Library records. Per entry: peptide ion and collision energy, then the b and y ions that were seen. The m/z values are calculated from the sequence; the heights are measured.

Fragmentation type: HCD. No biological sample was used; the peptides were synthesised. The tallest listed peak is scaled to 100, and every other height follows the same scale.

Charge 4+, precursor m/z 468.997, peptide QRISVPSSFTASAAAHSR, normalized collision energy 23
175.119|2 <y(1)>
235.627|1 <y(4)++>
243.145|1 <b(4)++>
262.151|2 <y(2)>
292.679|4 <b(5)++>
306.664|2 <y(6)++>
341.206|5 <b(6)++>
350.180|7 <y(7)++>
385.699|8 <y(8)++>
399.210|6 <y(3)>
430.546|100 <y(13)+++>
436.223|18 <y(9)++>
470.247|9 <y(4)>
485.283|24 <b(4)>
509.757|13 <y(10)++>
541.284|6 <y(5)>
552.296|1 <b(10)++>
553.273|18 <y(11)++>
584.352|78 <b(5)>
596.789|21 <y(12)++>
612.321|6 <y(6)>
645.315|39 <y(13)++>
699.353|10 <y(7)>
768.436|2 <b(7)>
770.390|6 <y(8)>
855.468|2 <b(8)>
871.438|5 <y(9)>

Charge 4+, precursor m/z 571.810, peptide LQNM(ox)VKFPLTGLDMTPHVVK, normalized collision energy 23
147.113|21 <y(1)>
173.128|7 <y(3)++>
242.150|57 <b(2)>
246.181|6 <y(2)>
290.184|26 <y(5)++>
356.193|6 <b(3)>
399.881|6 <y(11)+++>
406.228|15 <y(7)++>
439.234|20 <b(7)++>
463.742|9 <y(8)++>
469.927|34 <y(13)+++>
487.760|6 <b(8)++>
520.284|7 <y(9)++>
544.302|22 <b(9)++>
548.795|32 <y(10)++>
579.361|100 <y(5)>
594.826|10 <b(10)++>
599.318|40 <y(11)++>
602.297|19 <b(5)>
623.337|38 <b(11)++>
680.409|43 <y(6)>
681.697|83 <y(18)+++>
704.387|54 <y(13)++>
713.376|10 <b(19)+++>
724.383|59 <y(19)+++>
730.392|9 <b(6)>
737.392|73 <b(13)++>
811.449|18 <y(7)>
877.460|9 <b(7)>
926.476|40 <y(8)>

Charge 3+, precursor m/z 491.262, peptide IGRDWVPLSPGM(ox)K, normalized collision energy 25
147.113|1 <y(1)>
171.113|1 <b(2)>
224.615|3 <y(4)++>
268.131|2 <y(5)++>
294.148|1 <y(2)>
314.664|3 <b(5)++>
327.214|1 <b(3)>
364.198|13 <b(6)++>
373.199|100 <y(7)++>
412.724|14 <b(7)++>
442.241|3 <b(4)>
448.222|23 <y(4)>
469.266|3 <b(8)++>
512.782|2 <b(9)++>
535.254|34 <y(5)>
628.320|20 <b(5)>
648.339|13 <y(6)>
679.848|2 <y(12)++>
727.389|82 <b(6)>
745.391|82 <y(7)>
937.525|2 <b(8)>
1024.557|1 <b(9)>

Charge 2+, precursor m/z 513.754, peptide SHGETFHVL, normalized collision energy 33
132.102|3 <y(1)>
225.098|100 <b(2)>
231.170|15 <y(2)>
282.120|8 <b(3)>
368.229|19 <y(3)>
398.672|92 <b(7)++>
411.162|8 <b(4)>
448.206|10 <b(8)++>
470.238|15 <y(8)++>
512.210|14 <b(5)>
515.298|3 <y(4)>
616.345|3 <y(5)>
659.278|90 <b(6)>
745.388|2 <y(6)>
796.337|18 <b(7)>
802.409|25 <y(7)>
895.406|1 <b(8)>

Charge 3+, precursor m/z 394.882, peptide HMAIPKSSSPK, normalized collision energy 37
147.113|23 <y(1)>
244.166|95 <y(2)>
269.107|100 <b(2)>
275.644|1 <b(5)++>
317.182|1 <y(6)++>
331.198|21 <y(3)>
339.691|1 <b(6)++>
340.144|99 <b(3)>
365.708|7 <y(7)++>
383.207|3 <b(7)++>
418.230|8 <y(4)>
426.723|1 <b(8)++>
453.228|62 <b(4)>
470.239|3 <b(9)++>
505.262|44 <y(5)>
550.281|2 <b(5)>
633.357|15 <y(6)>
678.376|1 <b(6)>
730.409|13 <y(7)>
843.493|1 <y(8)>

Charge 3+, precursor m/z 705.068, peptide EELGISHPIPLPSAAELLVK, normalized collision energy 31
147.113|9 <y(1)>
246.181|7 <y(2)>
259.092|35 <b(2)>
359.265|5 <y(3)>
372.177|3 <b(3)>
429.198|3 <b(4)>
464.279|100 <y(9)++>
472.349|6 <y(4)>
488.759|5 <b(9)++>
537.285|7 <b(10)++>
542.282|3 <b(5)>
601.392|4 <y(5)>
672.429|8 <y(6)>
743.466|13 <y(7)>
766.373|6 <b(7)>
786.461|3 <y(15)++>
830.498|25 <y(8)>
871.514|15 <y(17)++>
927.551|76 <y(9)>
928.056|16 <y(18)++>
976.510|15 <b(9)>
1137.688|14 <y(11)>
1186.647|13 <b(11)>
1347.825|6 <y(13)>

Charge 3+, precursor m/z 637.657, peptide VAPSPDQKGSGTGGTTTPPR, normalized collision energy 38
171.113|22 <b(2)>
175.119|12 <y(1)>
185.116|7 <y(3)++>
268.166|2 <b(3)>
272.172|10 <y(2)>
369.224|88 <y(3)>
470.272|32 <y(4)>
571.320|39 <y(5)>
608.818|19 <y(13)++>
672.367|12 <y(6)>
672.847|24 <y(14)++>
721.350|7 <b(16)++>
729.389|21 <y(7)>
730.360|21 <y(15)++>
778.887|76 <y(16)++>
786.410|43 <y(8)>
822.403|30 <y(17)++>
870.929|13 <y(18)++>
887.458|12 <y(9)>
906.448|3 <y(19)++>
944.480|23 <y(10)>
1031.512|22 <y(11)>
1088.533|100 <y(12)>
1216.628|22 <y(13)>
1344.687|7 <y(14)>
1459.714|4 <y(15)>

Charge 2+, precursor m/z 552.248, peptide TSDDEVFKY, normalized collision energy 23
182.081|34 <y(1)>
189.087|56 <b(2)>
304.114|8 <b(3)>
310.176|39 <y(2)>
419.141|9 <b(4)>
457.245|30 <y(3)>
461.711|5 <b(8)++>
501.724|7 <y(8)++>
548.183|12 <b(5)>
556.313|15 <y(4)>
647.252|21 <b(6)>
685.356|11 <y(5)>
794.320|18 <b(7)>
800.383|21 <y(6)>
915.409|100 <y(7)>
922.415|13 <b(8)>
1002.441|36 <y(8)>

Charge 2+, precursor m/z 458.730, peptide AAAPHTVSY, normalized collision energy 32
143.081|71 <b(2)>
182.081|100 <y(1)>
214.119|8 <b(3)>
269.113|37 <y(2)>
275.143|2 <b(6)++>
311.171|4 <b(4)>
448.230|5 <b(5)>
469.229|1 <y(4)>
549.278|11 <b(6)>
606.288|18 <y(5)>
648.346|8 <b(7)>
703.341|21 <y(6)>
735.378|7 <b(8)>
774.378|11 <y(7)>
845.415|3 <y(8)>

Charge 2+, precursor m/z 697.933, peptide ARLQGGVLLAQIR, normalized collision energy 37
175.119|100 <y(1)>
228.146|23 <b(2)>
288.203|10 <y(2)>
341.230|7 <b(3)>
398.245|19 <b(8)++>
416.262|6 <y(3)>
454.787|5 <b(9)++>
487.299|6 <y(4)>
600.383|17 <y(5)>
662.415|10 <y(12)++>
682.399|27 <b(7)>
713.467|28 <y(6)>
795.484|51 <b(8)>
869.557|19 <y(8)>
908.568|34 <b(9)>
926.578|91 <y(9)>
979.605|31 <b(10)>
1054.637|32 <y(10)>
1107.663|33 <b(11)>
1167.721|58 <y(11)>
1220.747|16 <b(12)>

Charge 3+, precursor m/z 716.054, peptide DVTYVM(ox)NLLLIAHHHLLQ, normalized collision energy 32
147.076|48 <y(1)>
215.103|100 <b(2)>
260.160|23 <y(2)>
316.150|40 <b(3)>
647.362|47 <y(5)>
784.421|40 <y(6)>
784.940|52 <y(13)++>
834.474|41 <y(14)++>
855.458|68 <y(7)>
966.530|23 <y(16)++>
968.542|35 <y(8)>
1081.626|50 <y(9)>
1194.711|34 <y(10)>